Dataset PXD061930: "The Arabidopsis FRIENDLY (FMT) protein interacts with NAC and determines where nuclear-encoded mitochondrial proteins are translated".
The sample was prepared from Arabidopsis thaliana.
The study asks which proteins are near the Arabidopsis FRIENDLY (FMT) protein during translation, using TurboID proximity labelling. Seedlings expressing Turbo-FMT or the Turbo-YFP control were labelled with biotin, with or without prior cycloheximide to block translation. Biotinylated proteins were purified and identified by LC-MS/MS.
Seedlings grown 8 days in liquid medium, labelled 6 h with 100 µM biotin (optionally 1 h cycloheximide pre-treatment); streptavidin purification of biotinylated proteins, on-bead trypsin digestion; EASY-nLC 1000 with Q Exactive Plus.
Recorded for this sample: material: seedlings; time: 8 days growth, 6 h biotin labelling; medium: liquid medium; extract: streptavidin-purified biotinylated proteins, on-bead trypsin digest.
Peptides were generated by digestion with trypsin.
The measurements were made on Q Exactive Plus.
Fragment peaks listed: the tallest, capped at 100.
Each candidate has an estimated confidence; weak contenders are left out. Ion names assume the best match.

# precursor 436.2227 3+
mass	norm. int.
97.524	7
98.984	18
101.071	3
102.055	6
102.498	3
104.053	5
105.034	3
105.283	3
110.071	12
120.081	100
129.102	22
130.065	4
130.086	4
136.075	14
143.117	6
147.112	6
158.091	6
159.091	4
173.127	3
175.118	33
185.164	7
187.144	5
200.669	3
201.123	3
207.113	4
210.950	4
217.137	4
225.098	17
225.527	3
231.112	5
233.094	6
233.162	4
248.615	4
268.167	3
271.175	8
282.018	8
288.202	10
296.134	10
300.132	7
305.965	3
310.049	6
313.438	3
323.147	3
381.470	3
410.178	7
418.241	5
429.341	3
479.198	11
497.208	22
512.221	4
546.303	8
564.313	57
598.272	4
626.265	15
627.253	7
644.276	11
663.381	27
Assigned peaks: 175.12 = y1 +R, 288.20 = y2 +L, 564.31 = y4 +EF, 663.38 = y5 +V, 225.10 = b2 +SH, 296.13 = b3 +A, 410.18 = b4 +N, 497.21 = b5 +S, 644.28 = b6 +F, 158.09 = y1-NH3, 271.18 = y2-NH3, 418.24 = y3-NH3, 546.30 = y4-H2O, 479.20 = b5-H2O, 626.27 = b6-H2O, 627.25 = b6-NH3, 323.15 = int(HAN), 102.06 = immonium E, 110.07 = immonium H, 120.08 = immonium F
Likeliest peptide: SHANSFVEFLR [confident]
PTMs: none
Explained intensity: 65%
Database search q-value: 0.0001
Residues whose order the peaks leave open: S1-H2, E8-F9